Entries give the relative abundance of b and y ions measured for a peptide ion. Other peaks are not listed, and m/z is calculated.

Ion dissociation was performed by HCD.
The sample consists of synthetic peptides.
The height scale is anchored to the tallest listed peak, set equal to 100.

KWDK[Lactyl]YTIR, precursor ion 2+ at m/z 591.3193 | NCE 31
BEGIN PEAKS
175.12:40 <y1>;
288.20:5 <y2>;
315.67:1 <b4++>;
376.72:1 <y5++>;
389.25:9 <y3>;
430.21:11 <b3>;
552.31:17 <y4>;
630.32:4 <b4>;
752.43:34 <y5>;
793.39:3 <b5>;
867.46:100 <y6>;
894.44:2 <b6>;
1007.52:4 <b7>;
1053.54:86 <y7>
END PEAKS

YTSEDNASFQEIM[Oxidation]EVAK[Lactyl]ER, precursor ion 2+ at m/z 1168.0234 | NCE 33
BEGIN PEAKS
175.12:100 <y1>;
265.12:27 <b2>;
304.16:39 <y2>;
504.28:46 <y3>;
575.31:96 <y4>;
674.38:47 <y5>;
803.43:28 <y6>;
950.46:42 <y7>;
1063.55:27 <y8>;
1192.59:59 <y9>;
1467.71:51 <y11>;
1554.75:43 <y12>
END PEAKS

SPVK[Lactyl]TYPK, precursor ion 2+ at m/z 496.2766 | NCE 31
BEGIN PEAKS
147.11:43 <y1>;
185.09:46 <b2>;
244.17:66 <y2>;
284.16:14 <b3>;
293.17:1 <b5++>;
374.70:1 <b6++>;
404.23:20 <y6++>;
407.23:20 <y3>;
423.22:1 <b7++>;
452.76:100 <y7++>;
484.28:11 <b4>;
508.28:13 <y4>;
585.32:5 <b5>;
708.39:48 <y5>;
748.39:8 <b6>;
807.46:43 <y6>;
845.44:1 <b7>;
904.51:7 <y7>
END PEAKS

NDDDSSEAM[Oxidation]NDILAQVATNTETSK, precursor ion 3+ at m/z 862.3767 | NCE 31
BEGIN PEAKS
147.11:50 <y1>;
230.08:48 <b2>;
234.14:28 <y2>;
283.15:3 <y5++>;
335.19:23 <y3>;
345.10:11 <b3>;
460.13:13 <b4>;
547.16:7 <b5>;
565.28:20 <y5>;
575.29:34 <y11++>;
634.20:2 <b6>;
688.38:20 <y13++>;
763.24:4 <b7>;
780.37:64 <y7>;
834.27:9 <b8>;
851.41:100 <y8>;
876.43:15 <y16++>;
950.48:46 <y9>;
976.47:8 <y18++>;
1063.50:3 <y20++>;
1078.54:30 <y10>;
1149.57:23 <y11>;
1210.38:24 <b11>;
1262.66:24 <y12>;
1323.46:23 <b12>;
1507.59:2 <b14>;
1751.85:4 <y16>
END PEAKS

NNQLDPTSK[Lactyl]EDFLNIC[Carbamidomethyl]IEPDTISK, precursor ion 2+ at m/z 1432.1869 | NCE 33
BEGIN PEAKS
147.11:4 <y1>;
229.09:24 <b2>;
234.14:13 <y2>;
347.23:8 <y3>;
357.15:52 <b3>;
448.28:18 <y4>;
470.24:14 <b4>;
563.30:3 <y5>;
585.26:12 <b5>;
660.36:100 <y6>;
731.33:4 <b12++>;
783.36:5 <b7>;
789.40:31 <y7>;
902.48:12 <y8>;
1318.14:24 <y22++>
END PEAKS

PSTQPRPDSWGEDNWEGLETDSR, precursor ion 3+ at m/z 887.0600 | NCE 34
BEGIN PEAKS
175.12:18 <y1>;
185.09:19 <b2>;
262.15:75 <y2>;
286.14:5 <b3>;
377.18:4 <y3>;
414.20:12 <b4>;
440.22:1 <b8++>;
478.23:19 <y4>;
576.78:1 <b10++>;
605.29:3 <b11++>;
607.27:25 <y5>;
667.35:7 <b6>;
669.81:3 <b12++>;
720.35:13 <y6>;
727.32:7 <b13++>;
777.37:100 <y7>;
784.34:13 <b14++>;
847.36:2 <y14++>;
877.38:3 <b15++>;
879.43:16 <b8>;
906.42:64 <y8>;
966.46:8 <b9>;
1092.50:19 <y9>;
1123.49:12 <y19++>;
1152.54:8 <b10>;
1187.52:2 <y20++>;
1206.54:13 <y10>;
1209.56:6 <b11>;
1238.04:5 <y21++>;
1281.56:9 <y22++>;
1321.57:8 <y11>;
1338.61:9 <b12>;
1453.63:11 <b13>;
1507.63:6 <y13>;
1567.68:12 <b14>;
1780.74:2 <y15>
END PEAKS

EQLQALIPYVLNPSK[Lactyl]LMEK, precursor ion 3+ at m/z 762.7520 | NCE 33
BEGIN PEAKS
147.11:9 <y1>;
258.11:12 <b2>;
276.16:4 <y2>;
371.19:7 <b3>;
407.20:10 <y3>;
452.74:20 <y7++>;
499.25:4 <b4>;
509.77:3 <y8++>;
520.28:11 <y4>;
570.29:20 <b5>;
683.37:30 <b6>;
720.40:8 <y5>;
745.90:5 <y12++>;
796.46:32 <b7>;
807.43:16 <y6>;
893.51:3 <b8>;
904.48:100 <y7>;
1018.52:37 <y8>;
1056.57:7 <b9>;
1131.61:29 <y9>;
1155.64:3 <b10>;
1230.68:12 <y10>;
1393.74:4 <y11>;
1490.79:13 <y12>
END PEAKS

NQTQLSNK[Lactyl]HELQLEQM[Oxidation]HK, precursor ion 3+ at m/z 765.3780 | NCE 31
BEGIN PEAKS
147.11:37 <y1>;
243.11:100 <b2>;
284.17:26 <y2>;
344.16:40 <b3>;
401.20:13 <y6++>;
431.21:13 <y3>;
472.22:9 <b4>;
559.27:28 <y4>;
562.28:2 <b9++>;
672.33:7 <b6>;
688.31:36 <y5>;
801.39:10 <y6>;
803.91:4 <b13++>;
811.90:5 <y12++>;
855.42:100 <y13++>;
911.96:43 <y14++>;
929.45:15 <y7>;
975.99:17 <y15++>;
1026.51:100 <y16++>;
1042.54:11 <y8>;
1171.58:28 <y9>;
1308.64:4 <y10>;
1365.68:2 <b11>
END PEAKS

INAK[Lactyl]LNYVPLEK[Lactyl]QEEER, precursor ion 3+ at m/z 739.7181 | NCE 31
BEGIN PEAKS
175.12:20 <y1>;
228.13:13 <b2>;
299.17:12 <b3>;
304.16:14 <y2>;
306.69:1 <b5++>;
363.71:5 <b6++>;
433.20:8 <y3>;
445.24:13 <b7++>;
499.29:9 <b4>;
562.25:9 <y4>;
566.78:4 <y8++>;
615.30:47 <y9++>;
690.31:24 <y5>;
726.41:18 <b6>;
803.39:5 <y12++>;
889.48:22 <b7>;
890.42:11 <y6>;
988.55:5 <b8>;
1019.46:20 <y7>;
1132.55:16 <y8>;
1229.60:100 <y9>;
1327.73:1 <b11>;
1655.90:1 <b13>
END PEAKS

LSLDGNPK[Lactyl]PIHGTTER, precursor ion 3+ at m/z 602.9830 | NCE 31
BEGIN PEAKS
175.12:60 <y1>;
201.12:60 <b2>;
203.11:7 <y3++>;
282.14:1 <y5++>;
304.16:4 <y2>;
350.67:5 <y6++>;
405.21:1 <y3>;
429.23:13 <b4>;
449.24:3 <b8++>;
455.74:20 <y8++>;
486.26:2 <b5>;
506.26:4 <y4>;
555.80:4 <y9++>;
563.28:16 <y5>;
600.30:3 <b6>;
604.33:100 <y10++>;
651.35:4 <b12++>;
661.35:8 <y11++>;
689.86:18 <y12++>;
697.35:2 <b7>;
700.34:20 <y6>;
747.37:34 <y13++>;
803.91:22 <y14++>;
847.43:23 <y15++>;
897.47:1 <b8>;
910.47:82 <y8>;
1207.64:18 <y10>
END PEAKS

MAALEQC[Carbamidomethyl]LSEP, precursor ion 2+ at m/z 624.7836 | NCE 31
BEGIN PEAKS
116.07:100 <y1>;
203.08:9 <b2>;
245.11:2 <y2>;
274.12:15 <b3>;
332.15:6 <y3>;
387.21:4 <b4>;
445.23:3 <y4>;
516.25:6 <b5>;
644.31:8 <b6>;
804.34:8 <b7>;
917.42:2 <b8>;
1004.45:3 <b9>;
1133.50:4 <b10>
END PEAKS

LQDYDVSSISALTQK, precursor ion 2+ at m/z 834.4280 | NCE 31
BEGIN PEAKS
147.11:98 <y1>;
242.15:84 <b2>;
275.17:16 <y2>;
357.18:91 <b3>;
376.22:71 <y3>;
489.30:25 <y4>;
560.34:19 <y5>;
635.27:10 <b5>;
647.37:37 <y6>;
656.34:17 <y12++>;
734.34:2 <b6>;
760.46:19 <y7>;
847.49:18 <y8>;
908.40:6 <b8>;
934.52:100 <y9>;
1033.59:11 <y10>;
1148.62:20 <y11>;
1292.64:10 <b12>;
1311.68:23 <y12>;
1393.68:3 <b13>;
1426.71:55 <y13>
END PEAKS

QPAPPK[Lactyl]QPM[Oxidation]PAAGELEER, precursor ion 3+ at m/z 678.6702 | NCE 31
BEGIN PEAKS
175.12:25 <y1>;
226.12:17 <b2>;
297.16:1 <b3>;
304.16:6 <y2>;
346.19:3 <b6++>;
394.21:2 <b4>;
402.20:7 <y7++>;
410.22:9 <b7++>;
433.20:4 <y3>;
458.75:5 <b8++>;
486.24:19 <y9++>;
491.26:9 <b5>;
546.29:1 <y4>;
616.31:3 <b11++>;
680.34:100 <b13++>;
691.38:1 <b6>;
732.35:10 <y6>;
744.86:1 <b14++>;
803.39:14 <y7>;
819.44:18 <b7>;
874.43:6 <y8>;
971.48:50 <y9>;
1063.52:1 <b9>;
1118.51:1 <y10>;
1215.57:8 <y11>
END PEAKS